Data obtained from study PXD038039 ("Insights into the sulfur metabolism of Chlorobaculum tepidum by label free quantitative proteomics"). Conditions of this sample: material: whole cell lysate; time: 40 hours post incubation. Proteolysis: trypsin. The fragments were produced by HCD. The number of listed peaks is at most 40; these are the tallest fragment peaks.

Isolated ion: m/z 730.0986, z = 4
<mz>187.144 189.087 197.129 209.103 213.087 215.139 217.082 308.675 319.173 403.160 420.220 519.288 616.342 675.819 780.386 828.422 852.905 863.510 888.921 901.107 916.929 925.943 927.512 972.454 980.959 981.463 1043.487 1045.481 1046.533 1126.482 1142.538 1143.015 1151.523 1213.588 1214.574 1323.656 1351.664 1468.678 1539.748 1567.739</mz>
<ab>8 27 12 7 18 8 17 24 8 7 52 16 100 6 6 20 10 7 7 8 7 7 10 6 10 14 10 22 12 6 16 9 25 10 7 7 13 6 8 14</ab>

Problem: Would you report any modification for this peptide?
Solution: No, nothing to report.

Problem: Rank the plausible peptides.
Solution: SEDNTFRFETLQVHAGQEPDPVTGSR (prob. 99%)

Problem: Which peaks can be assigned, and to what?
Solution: 187.144 -> internal TL-CO, 189.087 -> a(2), 197.129 -> internal PV, 209.103 -> internal HA, 213.087 -> internal PD, 215.139 -> internal TL, 217.082 -> b(2), 308.675 -> y(6) 2+, 319.173 -> y(3), 420.220 -> y(4), 519.288 -> y(5), 616.342 -> y(6), 675.819 -> y(13) 2+, 780.386 -> y(15)-H2O 2+, 828.422 -> y(8), 852.905 -> b(14) 2+, 901.107 -> y(24) 3+, 916.929 -> b(16) 2+, 972.454 -> b(17)-NH3 2+, 980.959 -> b(17) 2+, 981.463 -> b(17) 2+ isotope, 1045.481 -> b(18) 2+, 1126.482 -> b(9), 1142.538 -> y(11), 1143.015 -> b(20)-NH3 2+, 1151.523 -> b(20) 2+, 1213.588 -> y(12), 1468.678 -> b(12), 1539.748 -> a(13), 1567.739 -> b(13)